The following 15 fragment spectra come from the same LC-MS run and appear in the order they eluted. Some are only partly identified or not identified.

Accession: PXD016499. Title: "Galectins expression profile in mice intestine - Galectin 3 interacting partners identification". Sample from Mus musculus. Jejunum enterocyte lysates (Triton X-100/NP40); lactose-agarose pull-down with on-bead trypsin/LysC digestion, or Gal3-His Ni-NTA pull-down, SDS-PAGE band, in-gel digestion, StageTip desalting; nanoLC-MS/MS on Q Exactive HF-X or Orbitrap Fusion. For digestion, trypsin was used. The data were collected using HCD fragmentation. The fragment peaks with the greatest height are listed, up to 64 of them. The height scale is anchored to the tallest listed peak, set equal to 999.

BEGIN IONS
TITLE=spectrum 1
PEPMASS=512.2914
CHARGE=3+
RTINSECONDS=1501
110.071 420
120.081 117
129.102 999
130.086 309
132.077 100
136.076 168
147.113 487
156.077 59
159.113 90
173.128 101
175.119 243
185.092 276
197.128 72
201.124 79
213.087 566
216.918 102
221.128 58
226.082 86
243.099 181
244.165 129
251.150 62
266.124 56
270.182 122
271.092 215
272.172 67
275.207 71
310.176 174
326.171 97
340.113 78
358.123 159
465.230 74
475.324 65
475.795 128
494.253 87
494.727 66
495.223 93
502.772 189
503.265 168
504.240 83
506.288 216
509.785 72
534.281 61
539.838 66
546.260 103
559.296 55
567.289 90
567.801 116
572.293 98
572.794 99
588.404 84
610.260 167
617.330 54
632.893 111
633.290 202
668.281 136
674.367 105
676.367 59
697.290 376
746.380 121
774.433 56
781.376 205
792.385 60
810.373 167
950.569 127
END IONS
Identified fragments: 147.113 y1 +K; 275.207 y2 +K; 475.324 y4 +TV; 588.404 y5 +L; 950.569 y9; 475.795 y9++; 539.838 y10++ +K; 632.893 y12++ +SV; 271.092 b2 +(+26.02)-ED; 358.123 b3 +S; 129.102 y1-H2O; 130.086 y1-NH3; 340.113 b3-H2O; 792.385 b8-H2O; 465.230 b9-H2O++; 572.293 b11-H2O++; 572.794 b11-NH3++; 243.099 a2; 506.288 precursor-H2O+++; 266.124 GAH internal; 110.071 imm(H)
Call: (+26.02)-EDSVKPGAHLTVKK, probable, 85%
Calculated monoisotopic mass: 1533.8515 Da | Precursor mass error: +0.6 ppm

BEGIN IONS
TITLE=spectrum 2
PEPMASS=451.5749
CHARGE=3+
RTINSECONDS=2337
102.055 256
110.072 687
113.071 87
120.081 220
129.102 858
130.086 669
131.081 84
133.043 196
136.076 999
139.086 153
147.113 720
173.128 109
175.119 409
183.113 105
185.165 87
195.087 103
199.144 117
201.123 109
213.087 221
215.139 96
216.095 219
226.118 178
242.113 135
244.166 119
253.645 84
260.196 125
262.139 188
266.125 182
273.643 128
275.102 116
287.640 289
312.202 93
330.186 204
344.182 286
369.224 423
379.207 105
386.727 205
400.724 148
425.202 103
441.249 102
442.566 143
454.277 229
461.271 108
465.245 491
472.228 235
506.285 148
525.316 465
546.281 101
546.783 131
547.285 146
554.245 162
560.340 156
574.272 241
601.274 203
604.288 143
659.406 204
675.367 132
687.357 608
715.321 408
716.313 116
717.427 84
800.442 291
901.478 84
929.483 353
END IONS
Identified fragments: 147.113 y1 +K; 260.196 y2 +L; 454.277 y4 +GH; 525.316 y5 +A; 441.249 y8++ +ENI; 312.202 b2 +(+42.01)-RL; 472.228 b3 +C(+57.02); 601.274 b4 +E; 715.321 b5 +N; 129.102 y1-H2O; 130.086 y1-NH3; 266.125 AGH internal; 379.207 IAGH internal; 102.055 imm(E); 110.072 imm(H); 133.043 imm(C(cam))
Call: (+42.01)-RLC(+57.02)ENIAGHLK, favoured, 80%

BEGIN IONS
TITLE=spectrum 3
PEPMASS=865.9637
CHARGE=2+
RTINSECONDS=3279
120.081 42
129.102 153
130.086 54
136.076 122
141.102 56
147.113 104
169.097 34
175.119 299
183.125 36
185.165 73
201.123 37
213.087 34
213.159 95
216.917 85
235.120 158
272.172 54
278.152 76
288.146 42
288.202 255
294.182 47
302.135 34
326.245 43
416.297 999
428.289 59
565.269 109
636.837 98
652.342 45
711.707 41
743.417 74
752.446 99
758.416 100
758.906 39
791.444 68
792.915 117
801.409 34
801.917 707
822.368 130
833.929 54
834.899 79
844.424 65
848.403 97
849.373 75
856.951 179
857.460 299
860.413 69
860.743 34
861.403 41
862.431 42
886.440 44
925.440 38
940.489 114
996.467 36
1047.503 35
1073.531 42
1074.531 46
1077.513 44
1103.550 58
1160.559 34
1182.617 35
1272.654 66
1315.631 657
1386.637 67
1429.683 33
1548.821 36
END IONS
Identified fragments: 147.113 y1 +K; 416.297 y3 +LR; 791.444 y6 +YPD; 1272.654 y11; 636.837 y11++; 1548.821 y13 +LY; 183.125 b1 +(+26.02)-R; 940.489 b8; 1103.550 b9 +Y; 1315.631 b11 +PD; 792.915 b13++ +LR; 129.102 y1-H2O; 130.086 y1-NH3; 856.951 precursor-H2O++; 857.460 precursor-NH3++; 213.087 PD internal; 136.076 imm(Y)
Call: (+26.02)-RLYPPSAEYPDLRK, uncertain, 40%

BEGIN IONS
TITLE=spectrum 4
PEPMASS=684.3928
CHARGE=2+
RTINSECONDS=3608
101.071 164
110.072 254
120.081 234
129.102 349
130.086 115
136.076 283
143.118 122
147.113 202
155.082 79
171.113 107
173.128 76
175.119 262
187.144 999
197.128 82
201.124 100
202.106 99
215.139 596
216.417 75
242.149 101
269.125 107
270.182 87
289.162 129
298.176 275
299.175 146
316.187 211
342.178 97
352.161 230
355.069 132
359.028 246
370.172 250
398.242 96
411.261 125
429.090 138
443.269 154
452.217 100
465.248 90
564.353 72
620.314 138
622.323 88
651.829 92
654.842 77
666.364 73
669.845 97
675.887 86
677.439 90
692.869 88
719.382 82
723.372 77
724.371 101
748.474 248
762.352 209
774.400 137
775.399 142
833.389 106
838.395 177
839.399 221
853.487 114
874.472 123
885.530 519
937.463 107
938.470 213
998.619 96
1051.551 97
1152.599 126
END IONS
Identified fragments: 175.119 y1 +R; 564.353 y4 +LLY; 677.439 y5 +I; 748.474 y6 +A; 885.530 y7 +H; 443.269 y7++; 998.619 y8 +I; 155.082 b2 +(+26.02)-AG; 269.125 b3 +N; 370.172 b4 +T; 620.314 b6 +IH; 352.161 b4-H2O; 465.248 b5-H2O; 342.178 a4; 675.887 precursor-NH3++; 110.072 imm(H); 136.076 imm(Y)
Call: (+26.02)-AGNTIHAILLYR, probable, 85%
Calculated monoisotopic mass: 1366.7721 Da | Precursor mass error: -0.8 ppm | From protein: Carnitine O-palmitoyltransferase 1, liver isoform (Cpt1a, P97742) | Location: 272-283 | Protein's organism: Mus musculus

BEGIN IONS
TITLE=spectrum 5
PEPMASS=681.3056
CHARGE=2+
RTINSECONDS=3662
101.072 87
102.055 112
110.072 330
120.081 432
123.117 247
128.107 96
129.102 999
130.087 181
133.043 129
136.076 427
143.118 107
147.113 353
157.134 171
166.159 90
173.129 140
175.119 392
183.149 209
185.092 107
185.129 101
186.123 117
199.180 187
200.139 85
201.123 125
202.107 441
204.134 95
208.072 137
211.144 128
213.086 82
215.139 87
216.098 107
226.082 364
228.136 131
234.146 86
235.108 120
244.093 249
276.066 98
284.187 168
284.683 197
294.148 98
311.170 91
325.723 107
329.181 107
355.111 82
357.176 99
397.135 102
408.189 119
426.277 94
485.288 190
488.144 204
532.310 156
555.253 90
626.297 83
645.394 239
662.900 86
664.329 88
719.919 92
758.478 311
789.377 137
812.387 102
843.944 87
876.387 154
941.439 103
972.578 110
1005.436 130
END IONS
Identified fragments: 147.113 y1 +K; 294.148 y2 +M(+15.99); 408.189 y3 +N; 555.253 y4 +F; 626.297 y5 +A; 876.387 y7 +SY; 1005.436 y8 +E; 244.093 b2 +(+42.01)-NS; 357.176 b3 +L; 129.102 y1-H2O; 130.087 y1-NH3; 812.387 y7-CH4SO; 941.439 y8-CH4SO; 226.082 b2-H2O; 216.098 a2; 329.181 a3; 102.055 imm(E); 120.081 imm(F); 136.076 imm(Y)
Call: (+42.01)-NSLESYAFNM(+15.99)K, probable, 85%
Molecular formula: C59H88N14O21S | Calculated monoisotopic mass: 1360.5969 Da | Precursor mass error: -0.2 ppm | From protein: Heat shock cognate 71 kDa protein (Hspa8, P63017) | Location: 540-550 | Protein's organism: Mus musculus

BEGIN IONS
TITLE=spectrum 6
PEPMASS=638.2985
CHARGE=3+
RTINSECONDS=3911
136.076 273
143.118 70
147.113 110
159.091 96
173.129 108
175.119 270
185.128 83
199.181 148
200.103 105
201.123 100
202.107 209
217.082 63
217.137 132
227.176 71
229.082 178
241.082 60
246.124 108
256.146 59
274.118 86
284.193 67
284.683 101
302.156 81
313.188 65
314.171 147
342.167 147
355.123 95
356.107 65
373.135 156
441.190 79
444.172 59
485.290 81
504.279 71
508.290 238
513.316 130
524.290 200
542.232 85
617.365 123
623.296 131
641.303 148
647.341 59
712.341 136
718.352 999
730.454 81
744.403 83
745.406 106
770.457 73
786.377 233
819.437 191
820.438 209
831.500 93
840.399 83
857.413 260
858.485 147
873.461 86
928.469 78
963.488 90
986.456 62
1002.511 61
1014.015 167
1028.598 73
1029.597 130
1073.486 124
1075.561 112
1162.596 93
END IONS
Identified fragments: 175.119 y1 +R; 786.377 y6; 857.413 y7 +A; 986.456 y8 +E; 1073.486 y9 +S; 441.190 b3 +(+42.01)-NHF; 542.232 b4 +T; 641.303 b5 +V; 712.341 b6 +A; 840.399 b7 +Q; 623.296 b5-H2O; 136.076 imm(Y)
Call: (+42.01)-NHFTVAQSEAFDSVYR, probable, 85%
Molecular formula: C85H121N23O28 | Calculated monoisotopic mass: 1911.8751 Da | Precursor mass error: -0.8 ppm | From protein: Sulfotransferase 2B1 (Sult2b1, O35400) | Location: 280-295 | Protein's organism: Mus musculus

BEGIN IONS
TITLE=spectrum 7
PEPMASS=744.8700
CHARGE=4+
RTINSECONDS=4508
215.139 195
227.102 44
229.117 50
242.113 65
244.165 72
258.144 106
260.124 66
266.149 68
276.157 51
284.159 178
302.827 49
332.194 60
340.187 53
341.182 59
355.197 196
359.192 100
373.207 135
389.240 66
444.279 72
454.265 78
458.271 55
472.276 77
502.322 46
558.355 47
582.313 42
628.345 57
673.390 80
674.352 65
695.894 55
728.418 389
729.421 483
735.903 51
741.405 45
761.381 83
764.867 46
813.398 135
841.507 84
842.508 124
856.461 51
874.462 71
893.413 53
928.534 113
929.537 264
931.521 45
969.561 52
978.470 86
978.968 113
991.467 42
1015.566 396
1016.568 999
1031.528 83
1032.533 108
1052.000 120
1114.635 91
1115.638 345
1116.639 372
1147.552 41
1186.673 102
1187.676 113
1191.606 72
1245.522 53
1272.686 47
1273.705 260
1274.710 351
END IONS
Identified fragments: no assignments
Call: unidentified

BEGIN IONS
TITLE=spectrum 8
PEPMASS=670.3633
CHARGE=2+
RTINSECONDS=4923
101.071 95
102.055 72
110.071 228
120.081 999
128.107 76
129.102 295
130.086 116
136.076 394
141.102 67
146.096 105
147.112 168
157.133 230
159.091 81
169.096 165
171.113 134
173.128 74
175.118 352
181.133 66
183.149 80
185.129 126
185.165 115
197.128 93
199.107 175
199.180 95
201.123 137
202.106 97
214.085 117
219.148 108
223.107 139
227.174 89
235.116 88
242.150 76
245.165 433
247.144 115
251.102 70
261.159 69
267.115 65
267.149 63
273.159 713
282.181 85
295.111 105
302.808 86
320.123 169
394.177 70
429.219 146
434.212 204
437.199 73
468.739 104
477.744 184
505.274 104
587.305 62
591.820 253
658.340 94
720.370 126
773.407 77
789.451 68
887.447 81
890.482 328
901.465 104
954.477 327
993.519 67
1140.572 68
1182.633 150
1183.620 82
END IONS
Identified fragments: 175.118 y1 +R; 720.370 y6; 429.219 y7++ +H; 954.477 y8 +P; 477.744 y8++; 273.159 b2 +(+26.02)-VF; 890.482 y8-CH4SO; 468.739 y8-H2O++; 245.165 a2; 110.071 imm(H); 120.081 imm(F)
Call: (+26.02)-VFIPHGLIM(+15.99)DR, favoured, 75%

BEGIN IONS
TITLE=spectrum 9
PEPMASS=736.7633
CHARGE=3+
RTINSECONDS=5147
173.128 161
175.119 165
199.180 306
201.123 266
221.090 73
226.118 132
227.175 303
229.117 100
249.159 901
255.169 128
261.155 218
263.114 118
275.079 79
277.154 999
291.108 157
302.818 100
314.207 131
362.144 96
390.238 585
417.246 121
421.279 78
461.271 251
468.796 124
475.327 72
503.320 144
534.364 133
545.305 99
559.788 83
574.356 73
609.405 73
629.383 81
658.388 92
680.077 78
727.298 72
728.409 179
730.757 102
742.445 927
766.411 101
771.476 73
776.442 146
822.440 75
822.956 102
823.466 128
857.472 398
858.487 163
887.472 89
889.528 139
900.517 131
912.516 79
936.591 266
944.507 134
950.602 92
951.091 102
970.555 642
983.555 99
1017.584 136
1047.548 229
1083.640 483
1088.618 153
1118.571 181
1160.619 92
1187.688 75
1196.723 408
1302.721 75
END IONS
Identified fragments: no assignments
Call: unknown

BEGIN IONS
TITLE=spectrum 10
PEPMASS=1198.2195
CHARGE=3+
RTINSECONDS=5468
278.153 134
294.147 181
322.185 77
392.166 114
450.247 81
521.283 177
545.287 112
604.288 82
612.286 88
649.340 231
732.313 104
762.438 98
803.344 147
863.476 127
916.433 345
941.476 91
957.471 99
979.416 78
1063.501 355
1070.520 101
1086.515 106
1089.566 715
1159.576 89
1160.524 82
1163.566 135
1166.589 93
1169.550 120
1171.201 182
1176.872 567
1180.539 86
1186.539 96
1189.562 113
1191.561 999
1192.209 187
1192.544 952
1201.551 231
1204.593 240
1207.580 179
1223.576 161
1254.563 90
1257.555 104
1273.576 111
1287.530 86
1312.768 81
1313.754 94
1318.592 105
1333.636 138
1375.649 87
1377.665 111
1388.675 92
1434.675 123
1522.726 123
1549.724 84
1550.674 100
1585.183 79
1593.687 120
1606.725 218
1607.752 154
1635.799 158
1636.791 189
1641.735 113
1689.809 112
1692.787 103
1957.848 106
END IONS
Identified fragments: 278.153 y2 +MK; 941.476 y8; 1070.520 y9 +E; 1207.580 y10 +H; 604.288 y10++; 1377.665 y12 +GI; 1957.848 y17; 979.416 y17++; 1201.551 y21++; 732.313 b5; 803.344 b6 +A; 916.433 b7 +L; 1063.501 b8 +F; 1191.561 b9 +Q; 1375.649 b11 +PS; 1522.726 b12 +F; 1635.799 b13 +L; 1189.562 y10-H2O; 1606.725 y14-H2O; 1169.550 y21-CH4SO++; 1163.566 a9; 1192.209 precursor-H2O+++; 1192.544 precursor-NH3+++; 1636.791 b13 isotope
Call: (+42.01)-FRC(+57.02)PEALFQPSFLGM(+15.99)ESC(+57.02)GIHETTFNSIMK, outside chance, 25% / (+42.01)-FRC(+57.02)PEALFQPSFLGMESC(+57.02)GIHETTFNSIM(+15.99)K, outside chance, 5%
Positional isomers that this scan does not fully resolve.

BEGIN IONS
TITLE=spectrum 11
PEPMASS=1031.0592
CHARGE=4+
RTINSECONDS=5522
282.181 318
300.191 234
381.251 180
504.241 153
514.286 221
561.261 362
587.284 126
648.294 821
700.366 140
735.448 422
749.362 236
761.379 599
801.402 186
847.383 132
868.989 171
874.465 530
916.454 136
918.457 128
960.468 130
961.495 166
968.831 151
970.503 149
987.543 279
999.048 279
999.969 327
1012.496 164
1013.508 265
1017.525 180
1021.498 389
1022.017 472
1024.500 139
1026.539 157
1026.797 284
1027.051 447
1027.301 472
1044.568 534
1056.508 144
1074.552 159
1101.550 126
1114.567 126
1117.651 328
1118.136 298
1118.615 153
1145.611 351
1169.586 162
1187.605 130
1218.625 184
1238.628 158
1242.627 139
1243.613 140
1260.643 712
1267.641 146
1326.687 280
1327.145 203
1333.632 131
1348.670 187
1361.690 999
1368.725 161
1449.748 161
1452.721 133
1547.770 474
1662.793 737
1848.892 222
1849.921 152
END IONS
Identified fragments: no assignments
Call: no confident match

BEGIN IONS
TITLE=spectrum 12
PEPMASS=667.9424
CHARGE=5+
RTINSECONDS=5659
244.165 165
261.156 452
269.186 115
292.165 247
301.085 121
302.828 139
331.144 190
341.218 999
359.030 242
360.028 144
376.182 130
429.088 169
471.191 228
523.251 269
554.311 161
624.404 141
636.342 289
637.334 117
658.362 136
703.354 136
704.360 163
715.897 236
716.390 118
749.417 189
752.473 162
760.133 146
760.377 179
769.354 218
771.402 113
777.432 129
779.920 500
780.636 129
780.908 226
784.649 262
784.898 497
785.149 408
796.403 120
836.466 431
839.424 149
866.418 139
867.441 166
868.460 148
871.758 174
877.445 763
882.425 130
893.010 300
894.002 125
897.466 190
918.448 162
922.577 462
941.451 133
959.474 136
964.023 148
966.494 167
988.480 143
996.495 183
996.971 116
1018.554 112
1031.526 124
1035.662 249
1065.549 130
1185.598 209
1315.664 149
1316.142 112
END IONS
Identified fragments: 261.156 y2 +NK; 376.182 y3 +D; 523.251 y4 +F; 636.342 y5 +I; 749.417 y6 +L; 716.390 y12++; 996.495 y16++; 1315.664 y22++; 877.445 y22+++; 796.403 b20+++; 839.424 b21+++ +E; 1185.598 b20-NH3++
Call: SIVDYKPSLDLLEQQHQLIQEALIFDNK with a calcium ion in place of two protons (+37.947 Da) (unlocalised), uncertain, 40%

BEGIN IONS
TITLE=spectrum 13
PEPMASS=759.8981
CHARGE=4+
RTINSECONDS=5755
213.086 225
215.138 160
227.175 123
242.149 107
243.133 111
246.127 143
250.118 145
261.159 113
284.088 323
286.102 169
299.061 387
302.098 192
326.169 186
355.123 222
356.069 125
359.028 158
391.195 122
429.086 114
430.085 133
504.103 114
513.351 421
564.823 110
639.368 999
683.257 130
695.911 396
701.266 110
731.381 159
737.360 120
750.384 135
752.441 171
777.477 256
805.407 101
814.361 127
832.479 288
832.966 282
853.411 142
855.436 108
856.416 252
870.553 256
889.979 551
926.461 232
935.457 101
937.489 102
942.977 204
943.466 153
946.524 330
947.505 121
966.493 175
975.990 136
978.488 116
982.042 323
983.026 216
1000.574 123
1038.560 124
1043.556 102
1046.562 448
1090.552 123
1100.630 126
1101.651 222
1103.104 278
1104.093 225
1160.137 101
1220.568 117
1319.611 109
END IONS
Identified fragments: 513.351 y4; 639.368 y11++; 695.911 y12++ +L; 889.979 y15++ +DC(+57.02)I; 946.524 y16++ +L; 982.042 y17++ +A; 1046.562 y18++ +E; 1103.104 y19++ +L; 302.098 b3 +(+42.01)-DGS; 284.088 b3-H2O; 355.123 b4-H2O; 701.266 b8-H2O; 814.361 b9-H2O; 215.138 TL internal; 227.175 LL internal; 243.133 LE internal
Call: (+42.01)-DGSASGTTLLEALDC(+57.02)ILPPTRPTDKPLR, outside chance, 30%

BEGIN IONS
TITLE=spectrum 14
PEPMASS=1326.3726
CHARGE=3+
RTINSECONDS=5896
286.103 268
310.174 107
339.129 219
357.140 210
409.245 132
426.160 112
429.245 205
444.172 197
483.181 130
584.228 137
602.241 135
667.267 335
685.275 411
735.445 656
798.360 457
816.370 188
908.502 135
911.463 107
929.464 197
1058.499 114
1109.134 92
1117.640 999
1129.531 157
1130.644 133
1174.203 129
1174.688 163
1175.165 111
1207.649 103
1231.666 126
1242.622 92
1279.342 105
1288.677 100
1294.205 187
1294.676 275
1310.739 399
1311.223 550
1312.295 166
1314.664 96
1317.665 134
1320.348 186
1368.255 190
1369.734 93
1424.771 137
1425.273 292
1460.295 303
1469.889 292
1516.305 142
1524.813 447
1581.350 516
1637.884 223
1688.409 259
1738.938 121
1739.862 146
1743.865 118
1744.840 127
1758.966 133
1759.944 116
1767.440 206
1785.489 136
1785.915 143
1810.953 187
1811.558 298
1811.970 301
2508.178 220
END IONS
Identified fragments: 310.174 y2 +YK; 409.245 y3 +V; 1469.889 y12; 735.445 y12++; 1117.640 y19++; 1310.739 y22++ +C(+57.02)IL; 1368.255 y23++ +D; 1424.771 y24++ +L; 1460.295 y25++ +A; 1524.813 y26++ +E; 1581.350 y27++ +L; 1637.884 y28++ +L; 1688.409 y29++ +T; 1738.938 y30++ +T; 1767.440 y31++ +G; 1810.953 y32++ +S; 286.103 b3 +(+26.02)-DGS; 357.140 b4 +A; 444.172 b5 +S; 602.241 b7 +GT; 816.370 b9 +TL; 929.464 b10 +L; 1058.499 b11 +E; 1129.531 b12 +A; 1242.622 b13 +L; 1743.865 b17; 1109.134 y19-NH3++; 1516.305 y26-NH3++; 1758.966 y31-NH3++; 339.129 b4-H2O; 426.160 b5-H2O; 483.181 b6-H2O; 584.228 b7-H2O; 685.275 b8-H2O; 798.360 b9-H2O; 911.463 b10-H2O; 1320.348 precursor-H2O+++; 1425.273 y24++ isotope
Call: (+26.02)-DGSASGTTLLEALDC(+57.02)ILPPTRPTDKPLRLPLQDVYK, uncertain, 40%

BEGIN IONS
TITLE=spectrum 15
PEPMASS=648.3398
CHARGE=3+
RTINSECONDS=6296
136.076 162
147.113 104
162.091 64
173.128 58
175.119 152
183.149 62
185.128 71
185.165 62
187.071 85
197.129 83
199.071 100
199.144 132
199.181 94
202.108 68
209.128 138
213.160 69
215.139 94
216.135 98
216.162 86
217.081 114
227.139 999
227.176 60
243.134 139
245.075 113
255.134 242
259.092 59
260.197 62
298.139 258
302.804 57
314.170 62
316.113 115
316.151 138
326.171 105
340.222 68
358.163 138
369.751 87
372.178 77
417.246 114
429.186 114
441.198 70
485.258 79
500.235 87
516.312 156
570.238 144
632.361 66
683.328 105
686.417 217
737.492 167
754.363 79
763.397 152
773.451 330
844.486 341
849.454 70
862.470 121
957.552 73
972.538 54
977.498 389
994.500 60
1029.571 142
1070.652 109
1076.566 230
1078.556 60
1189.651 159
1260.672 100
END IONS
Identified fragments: 147.113 y1 +K; 260.197 y2 +L; 632.361 y5 +EDK; 763.397 y6 +M; 862.470 y7 +V; 977.498 y8 +D; 1076.566 y9 +V; 1189.651 y10 +L; 255.134 b2 +(+26.02)-DL; 326.171 b3 +A; 441.198 b4 +D; 570.238 b5 +E; 683.328 b6 +L; 754.363 b7 +A; 227.139 a2; 314.170 ELA internal; 316.113 ADE internal; 358.163 DEL internal
Call: (+26.02)-DLADELALVDVMEDKLK, probable, 90%
Calculated monoisotopic mass: 1941.9969 Da | Precursor mass error: +0.3 ppm | From protein: L-lactate dehydrogenase A chain (Ldha, P06151) | Location: 43-59 | Protein's organism: Mus musculus